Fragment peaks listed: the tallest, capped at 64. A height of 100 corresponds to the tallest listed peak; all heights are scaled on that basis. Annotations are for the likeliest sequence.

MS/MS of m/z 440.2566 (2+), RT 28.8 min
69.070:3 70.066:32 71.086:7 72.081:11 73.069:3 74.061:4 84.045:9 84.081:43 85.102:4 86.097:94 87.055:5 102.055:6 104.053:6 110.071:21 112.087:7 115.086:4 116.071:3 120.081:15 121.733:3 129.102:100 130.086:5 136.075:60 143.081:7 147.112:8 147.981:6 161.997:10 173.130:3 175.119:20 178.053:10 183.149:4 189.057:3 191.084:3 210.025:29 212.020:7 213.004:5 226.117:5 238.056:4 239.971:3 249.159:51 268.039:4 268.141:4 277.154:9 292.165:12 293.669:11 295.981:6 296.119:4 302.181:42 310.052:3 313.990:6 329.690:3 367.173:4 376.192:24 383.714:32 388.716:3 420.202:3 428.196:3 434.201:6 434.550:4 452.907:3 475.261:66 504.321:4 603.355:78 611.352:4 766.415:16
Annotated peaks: [(72.081, "V immonium"), (84.081, "K-NH3 immonium"), (86.097, "L/I immonium"), (87.055, "N immonium"), (112.087, "R-NH3 immonium"), (136.075, "Y immonium"), (175.119, "y1"), (249.159, "a2"), (277.154, "b2"), (292.165, "YK internal"), (293.669, "y5-NH3++"), (302.181, "y5++"), (376.192, "y3"), (383.714, "y6++"), (475.261, "y4"), (504.321, "b4"), (603.355, "y5"), (766.415, "y6")]
Suggested sequence: IYKVSNR - high, 95%
Modified residues: none | Precursor mass error: +1.4 ppm | Intensity explained: 60% | Cleavages seen: 5 of 6 | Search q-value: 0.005 | Observed mass: 878.499 Da | Specificity: one end was not made by the enzyme | Order not shown by the fragments: S5-N6

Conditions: Organisms in this study: Homo sapiens and Mus musculus. Proteolytic enzyme: trypsin. The measurements were made on Q Exactive.